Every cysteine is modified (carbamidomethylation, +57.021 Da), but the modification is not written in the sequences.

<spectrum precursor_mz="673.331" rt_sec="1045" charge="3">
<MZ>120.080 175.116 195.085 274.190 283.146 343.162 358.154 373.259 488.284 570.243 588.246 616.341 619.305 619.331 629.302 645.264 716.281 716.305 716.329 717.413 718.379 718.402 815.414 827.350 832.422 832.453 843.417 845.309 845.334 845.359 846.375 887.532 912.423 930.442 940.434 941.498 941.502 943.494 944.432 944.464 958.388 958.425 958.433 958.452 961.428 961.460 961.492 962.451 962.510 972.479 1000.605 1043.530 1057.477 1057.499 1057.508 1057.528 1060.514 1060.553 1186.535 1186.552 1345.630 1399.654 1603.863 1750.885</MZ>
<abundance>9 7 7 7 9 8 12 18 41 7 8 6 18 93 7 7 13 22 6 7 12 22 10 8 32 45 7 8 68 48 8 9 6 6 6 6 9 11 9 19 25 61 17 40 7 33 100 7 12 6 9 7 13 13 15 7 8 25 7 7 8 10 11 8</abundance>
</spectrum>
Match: GHYTEGAELVENVMDVVR - 99%
PTMs: none
Calculated mass: 2016.9575 Da
Explained intensity: 55%
Bonds covered: 15 of 17
Observed mass: 2016.971 Da
Order not fixed by the main ion series: G1-H2, T4-E5
Interpreted peaks: 961.492 -> y(8) | 619.331 -> y(5) | 845.334 -> b(8) | 958.425 -> b(9) | 488.284 -> y(4) | 832.422 -> y(7) | 1060.553 -> y(9) | 716.305 -> b(7) | 718.402 -> y(6) | 944.464 -> y(8)-17 | 373.259 -> y(3) | 1057.499 -> b(10) | 358.154 -> b(3) | 815.414 -> y(7)-17 | 1399.654 -> b(13) | 343.162 -> int. VEN | 588.246 -> b(5) | 645.264 -> b(6) | 175.116 -> y(1) | 274.190 -> y(2) | 195.085 -> b(2) | 1043.530 -> y(9)-17 | 1186.535 -> b(11) | 972.479 -> y(17)-17(2+) | 940.434 -> b(9)-18

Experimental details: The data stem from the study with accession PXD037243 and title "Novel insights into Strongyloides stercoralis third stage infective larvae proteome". Organism(s): Strongyloides stercoralis. Sample conditions: material: infective third-stage larvae (iL3); time: 3 days agar plate culture; extract: RapiGest SF in TEAB lysate, tryptic digest. Digestion was done with trypsin. MS/MS acquired on TripleTOF 5600.